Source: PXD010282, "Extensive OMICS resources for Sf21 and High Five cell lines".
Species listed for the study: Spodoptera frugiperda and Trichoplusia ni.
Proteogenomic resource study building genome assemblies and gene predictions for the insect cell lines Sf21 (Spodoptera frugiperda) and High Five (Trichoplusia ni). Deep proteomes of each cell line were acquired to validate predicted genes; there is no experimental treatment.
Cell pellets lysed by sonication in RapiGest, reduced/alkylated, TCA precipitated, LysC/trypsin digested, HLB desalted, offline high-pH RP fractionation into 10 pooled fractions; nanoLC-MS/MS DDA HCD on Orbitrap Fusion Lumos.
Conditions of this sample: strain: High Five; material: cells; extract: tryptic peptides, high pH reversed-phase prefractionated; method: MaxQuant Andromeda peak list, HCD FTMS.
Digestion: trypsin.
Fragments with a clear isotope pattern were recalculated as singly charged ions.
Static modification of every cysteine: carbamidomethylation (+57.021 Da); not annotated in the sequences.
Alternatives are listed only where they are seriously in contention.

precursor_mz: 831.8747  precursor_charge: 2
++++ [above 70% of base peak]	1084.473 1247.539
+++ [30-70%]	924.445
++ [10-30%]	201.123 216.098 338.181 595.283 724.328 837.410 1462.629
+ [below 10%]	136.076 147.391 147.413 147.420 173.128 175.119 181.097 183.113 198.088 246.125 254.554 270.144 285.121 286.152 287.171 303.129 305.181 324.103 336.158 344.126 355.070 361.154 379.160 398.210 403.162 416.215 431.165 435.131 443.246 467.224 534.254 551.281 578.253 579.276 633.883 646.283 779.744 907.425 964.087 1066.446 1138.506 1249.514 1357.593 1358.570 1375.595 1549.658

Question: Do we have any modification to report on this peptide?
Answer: No, none to report.

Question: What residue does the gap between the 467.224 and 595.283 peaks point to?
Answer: The step is 128.059; glutamine (Q) has residue mass 128.059 and matches it.

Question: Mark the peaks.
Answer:
  175.119 y1 +R
  338.181 y2 +Y
  467.224 y3 +E
  595.283 y4 +Q
  724.328 y5 +E
  837.410 y6 +L
  924.445 y7 +S
  1084.473 y8 +C
  1247.539 y9 +Y
  1375.595 y10 +Q
  1462.629 y11 +S
  1549.658 y12 +S
  201.123 b2 +LS
  416.215 b4 +SQ
  579.276 b5 +Y
  578.253 y4-NH3
  907.425 y7-NH3
  1357.593 y10-H2O
  1358.570 y10-NH3
  183.113 b2-H2O
  270.144 b3-H2O
  173.128 a2
  551.281 a5
  198.088 int SQ-H2O
  216.098 int SQ
  285.121 int SSQ-H2O
  303.129 int SSQ
  324.103 int YC
  361.154 int CSL
  379.160 int SQY
  136.076 imm. Y

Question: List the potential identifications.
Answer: LSSQYCSLEQEYR (very strong, 99%)

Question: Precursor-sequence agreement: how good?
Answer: m/z calculated: 831.8750. Resulting error: -0.4 ppm.

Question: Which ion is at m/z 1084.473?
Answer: Ion y8 is the peak at m/z 1084.473: the last 8 residues (CSLEQEYR), charge 1+.